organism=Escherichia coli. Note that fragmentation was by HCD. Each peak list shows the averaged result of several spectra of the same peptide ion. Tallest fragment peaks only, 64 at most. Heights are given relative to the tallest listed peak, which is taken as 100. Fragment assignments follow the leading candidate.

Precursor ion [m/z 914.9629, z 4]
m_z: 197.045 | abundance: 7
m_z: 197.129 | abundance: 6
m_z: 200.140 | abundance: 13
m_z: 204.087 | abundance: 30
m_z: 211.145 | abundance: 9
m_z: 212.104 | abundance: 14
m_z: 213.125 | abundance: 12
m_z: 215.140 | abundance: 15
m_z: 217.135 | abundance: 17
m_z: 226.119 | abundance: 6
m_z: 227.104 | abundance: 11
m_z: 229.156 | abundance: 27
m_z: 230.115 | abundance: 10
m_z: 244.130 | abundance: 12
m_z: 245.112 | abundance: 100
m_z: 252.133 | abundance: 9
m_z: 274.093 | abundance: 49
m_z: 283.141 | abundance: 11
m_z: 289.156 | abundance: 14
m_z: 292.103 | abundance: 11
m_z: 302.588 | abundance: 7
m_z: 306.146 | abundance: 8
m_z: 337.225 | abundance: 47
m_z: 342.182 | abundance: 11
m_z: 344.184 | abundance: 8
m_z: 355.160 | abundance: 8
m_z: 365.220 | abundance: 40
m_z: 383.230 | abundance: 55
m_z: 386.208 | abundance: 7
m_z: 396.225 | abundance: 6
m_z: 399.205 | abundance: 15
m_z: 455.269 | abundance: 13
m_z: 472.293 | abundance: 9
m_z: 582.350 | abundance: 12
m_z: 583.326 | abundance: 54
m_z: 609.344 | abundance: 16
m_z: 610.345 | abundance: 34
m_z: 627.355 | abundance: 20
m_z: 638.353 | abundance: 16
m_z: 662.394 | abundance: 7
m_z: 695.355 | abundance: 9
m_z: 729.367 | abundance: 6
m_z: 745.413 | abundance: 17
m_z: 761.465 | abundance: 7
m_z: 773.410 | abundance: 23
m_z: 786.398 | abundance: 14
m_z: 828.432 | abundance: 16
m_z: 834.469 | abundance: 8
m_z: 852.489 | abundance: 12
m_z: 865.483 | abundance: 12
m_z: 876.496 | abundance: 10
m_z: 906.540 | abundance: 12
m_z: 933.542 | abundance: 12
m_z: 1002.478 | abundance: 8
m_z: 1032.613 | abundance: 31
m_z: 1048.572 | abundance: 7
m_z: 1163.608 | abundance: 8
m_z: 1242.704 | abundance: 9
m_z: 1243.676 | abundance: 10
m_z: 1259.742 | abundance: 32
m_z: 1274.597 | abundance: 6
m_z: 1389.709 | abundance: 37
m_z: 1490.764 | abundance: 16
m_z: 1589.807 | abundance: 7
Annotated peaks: 662.39 (y5+), 761.47 (y6+), 876.50 (y7+), 1048.57 (y9+), 1163.61 (y10+), 1389.71 (y12+), 695.36 (y12++), 1490.76 (y13+), 1589.81 (y14+), 786.40 (y14-H2O++)
Best match: AMPNTPALVNAGM(ox)TSVTPNALVTPEDTADVLNIFR (outside chance); or AM(ox)PNTPALVNAGMTSVTPNALVTPEDTADVLNIFR (outside chance)
Too few site-determining ions to place the modification firmly.